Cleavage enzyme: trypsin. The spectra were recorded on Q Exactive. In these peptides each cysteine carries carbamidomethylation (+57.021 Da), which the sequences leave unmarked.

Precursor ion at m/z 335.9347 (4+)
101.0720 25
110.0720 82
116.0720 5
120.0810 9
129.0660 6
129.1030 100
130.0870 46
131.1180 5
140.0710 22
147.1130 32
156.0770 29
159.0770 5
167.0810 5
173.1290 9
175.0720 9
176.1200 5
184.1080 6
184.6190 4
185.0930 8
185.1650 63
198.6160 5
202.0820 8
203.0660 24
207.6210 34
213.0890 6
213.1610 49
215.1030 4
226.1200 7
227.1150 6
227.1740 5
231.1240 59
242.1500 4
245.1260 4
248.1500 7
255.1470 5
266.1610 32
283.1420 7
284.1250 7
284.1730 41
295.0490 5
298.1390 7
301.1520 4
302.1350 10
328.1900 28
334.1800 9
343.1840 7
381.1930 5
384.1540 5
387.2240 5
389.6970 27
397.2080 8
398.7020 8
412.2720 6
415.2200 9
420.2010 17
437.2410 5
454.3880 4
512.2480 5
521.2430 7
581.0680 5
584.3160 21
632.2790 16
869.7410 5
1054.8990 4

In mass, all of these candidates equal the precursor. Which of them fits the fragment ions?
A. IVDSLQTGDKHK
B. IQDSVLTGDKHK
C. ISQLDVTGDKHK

The answer is A, IVDSLQTGDKHK. Ion types: b and y; matched: 8 for A, 6 for B and 5 for C.

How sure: 99%
Fragment ions: y1 at 147.11, y2 at 284.17, y3 at 412.27, y5 at 584.32, y6^2 at 343.18, b2 at 213.16, b3 at 328.19, b4 at 415.22, y1-18 at 129.10, y1-17 at 130.09, y2-18 at 266.16, y4-18^2 at 255.15, y6-18^2 at 334.18, y7-17^2 at 398.70, b4-18 at 397.21, a2 at 185.17, a4 at 387.22, int(TG) at 159.08, int(DS-28) at 175.07, int(DS) at 203.07, int(VD) at 215.10, int(LQ) at 242.15, int(VDS-18) at 284.13, int(GDK) at 301.15, int(VDS) at 302.14, Imm-Q at 101.07, Imm-H at 110.07